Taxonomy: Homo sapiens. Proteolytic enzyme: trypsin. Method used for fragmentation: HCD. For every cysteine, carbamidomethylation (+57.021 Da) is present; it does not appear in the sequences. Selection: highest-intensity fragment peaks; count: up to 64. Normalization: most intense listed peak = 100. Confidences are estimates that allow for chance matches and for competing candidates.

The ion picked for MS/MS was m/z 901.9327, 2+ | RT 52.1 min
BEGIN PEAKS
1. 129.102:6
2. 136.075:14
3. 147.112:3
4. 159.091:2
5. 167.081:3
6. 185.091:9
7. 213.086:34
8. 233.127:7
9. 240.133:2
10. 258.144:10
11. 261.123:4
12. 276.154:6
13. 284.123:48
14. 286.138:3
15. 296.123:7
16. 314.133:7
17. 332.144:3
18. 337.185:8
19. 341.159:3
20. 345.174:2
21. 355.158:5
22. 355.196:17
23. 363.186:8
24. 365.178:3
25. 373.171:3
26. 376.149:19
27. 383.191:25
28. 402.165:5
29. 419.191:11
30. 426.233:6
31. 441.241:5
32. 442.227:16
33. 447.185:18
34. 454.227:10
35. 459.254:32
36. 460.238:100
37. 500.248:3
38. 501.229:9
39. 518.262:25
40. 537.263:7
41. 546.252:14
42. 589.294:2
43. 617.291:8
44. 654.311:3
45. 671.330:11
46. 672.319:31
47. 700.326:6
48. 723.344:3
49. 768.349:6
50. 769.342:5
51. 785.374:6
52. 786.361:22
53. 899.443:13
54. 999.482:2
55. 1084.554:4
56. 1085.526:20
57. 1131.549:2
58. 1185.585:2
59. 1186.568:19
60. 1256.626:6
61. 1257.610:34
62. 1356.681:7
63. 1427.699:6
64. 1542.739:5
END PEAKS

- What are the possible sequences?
  YPDAVATWLNPDPSQ(deam)K (secure)

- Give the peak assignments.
  129.102 -> y1-18, 136.075 -> Y immonium, 147.112 -> y1, 159.091 -> W immonium, 167.081 -> int PS-18, 185.091 -> int PS, 213.086 -> int PD, 233.127 -> a2, 258.144 -> y2-18, 261.123 -> b2, 276.154 -> y2, 284.123 -> int PDA, 286.138 -> int DAV, 296.123 -> int PSQ(deam)-18, 314.133 -> int PSQ(deam), 345.174 -> y3-18, 363.186 -> y3, 376.149 -> b3, 383.191 -> int PDAV, 419.191 -> a4, 442.227 -> y4-18, 447.185 -> b4, 454.227 -> int PDAVA, 460.238 -> y4, 518.262 -> a5, 546.252 -> b5, 589.294 -> a6, 617.291 -> b6, 654.311 -> y6-18, 672.319 -> y6, 700.326 -> b7-18, 768.349 -> y7-18, 769.342 -> y7-17, 786.361 -> y7, 899.443 -> y8, 999.482 -> b9-18, 1085.526 -> y9, 1131.549 -> b10, 1186.568 -> y10, 1257.610 -> y11, 1356.681 -> y12, 1427.699 -> y13, 1542.739 -> y14

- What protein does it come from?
  Osteopontin (SPP1, P10451), residues 36 to 51.

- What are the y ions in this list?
  y1, y2, y3, y4, y6, y7, y8, y9, y10, y11, y12, y13 and y14.

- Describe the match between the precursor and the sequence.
  Referenced to the computed m/z of 901.9334, the error is -0.8 ppm.

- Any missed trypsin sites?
  No missed sites.